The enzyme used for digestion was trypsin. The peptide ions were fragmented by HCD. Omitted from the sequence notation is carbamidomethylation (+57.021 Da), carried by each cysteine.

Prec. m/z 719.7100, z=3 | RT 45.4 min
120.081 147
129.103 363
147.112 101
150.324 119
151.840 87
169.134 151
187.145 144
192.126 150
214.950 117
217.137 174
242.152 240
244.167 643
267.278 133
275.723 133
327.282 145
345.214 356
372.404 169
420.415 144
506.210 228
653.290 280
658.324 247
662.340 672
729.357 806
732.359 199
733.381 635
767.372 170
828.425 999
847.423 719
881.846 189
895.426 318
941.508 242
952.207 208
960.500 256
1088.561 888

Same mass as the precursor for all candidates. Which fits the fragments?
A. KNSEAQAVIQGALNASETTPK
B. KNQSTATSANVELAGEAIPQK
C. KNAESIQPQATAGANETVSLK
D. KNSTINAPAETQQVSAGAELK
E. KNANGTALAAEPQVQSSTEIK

Result: A, KNSEAQAVIQGALNASETTPK. Matching the b and y ions to the spectrum gives 12 for A, 1 for B, 1 for C, 1 for D and 1 for E.

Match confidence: near certain, 99%
Annotated peaks: 129.103 [y1-H2O+], 147.112 [y1+], 242.152 [internal IQ], 244.167 [y2+], 345.214 [y3+], 658.324 [b6+], 662.340 [y6+], 729.357 [b7+], 733.381 [y7+], 828.425 [b8+], 847.423 [y8+], 941.508 [b9+], 960.500 [y9+], 1088.561 [y11+]